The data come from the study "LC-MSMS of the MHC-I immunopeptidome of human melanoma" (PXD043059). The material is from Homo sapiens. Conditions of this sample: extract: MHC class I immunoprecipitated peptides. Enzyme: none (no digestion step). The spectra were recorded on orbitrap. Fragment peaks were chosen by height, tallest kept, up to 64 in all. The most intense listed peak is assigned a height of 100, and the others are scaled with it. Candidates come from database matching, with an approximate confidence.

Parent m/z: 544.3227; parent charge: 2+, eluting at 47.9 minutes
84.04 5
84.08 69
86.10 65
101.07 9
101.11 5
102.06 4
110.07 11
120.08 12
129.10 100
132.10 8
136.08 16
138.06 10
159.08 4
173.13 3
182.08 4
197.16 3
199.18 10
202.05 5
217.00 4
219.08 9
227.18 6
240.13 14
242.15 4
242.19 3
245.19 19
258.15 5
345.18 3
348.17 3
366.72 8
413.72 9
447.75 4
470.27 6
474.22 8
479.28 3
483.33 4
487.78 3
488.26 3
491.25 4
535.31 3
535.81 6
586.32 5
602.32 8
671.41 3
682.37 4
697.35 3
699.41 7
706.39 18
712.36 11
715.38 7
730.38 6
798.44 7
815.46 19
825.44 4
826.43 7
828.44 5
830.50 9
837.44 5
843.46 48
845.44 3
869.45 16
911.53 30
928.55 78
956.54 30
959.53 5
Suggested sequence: KESEKQLLL
Estimated probability: 99%
Could also be: none in contention
Mods: none | Calculated monoisotopic mass: 1086.6285 Da | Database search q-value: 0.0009 | Protein's organism: Homo sapiens | Observed mass: 1086.631 Da | Residues whose order the peaks leave open: K1-E2
Peak annotations: 84.04 -> imm. E-18, 84.08 -> imm. K-17, 86.10 -> imm. L/I, 101.07 -> imm. Q, 101.11 -> a1, 102.06 -> imm. E, 132.10 -> y1, 227.18 -> y2-18, 240.13 -> b2-18, 245.19 -> y2, 258.15 -> b2, 345.18 -> b3, 413.72 -> b7-17^2+, 470.27 -> b8-17^2+, 474.22 -> b4, 483.33 -> int. KQLL, 535.81 -> prec-17^2+, 602.32 -> b5, 712.36 -> b6-18, 730.38 -> b6, 815.46 -> a7, 825.44 -> b7-18, 826.43 -> b7-17, 830.50 -> y7, 843.46 -> b7, 928.55 -> a8, 956.54 -> b8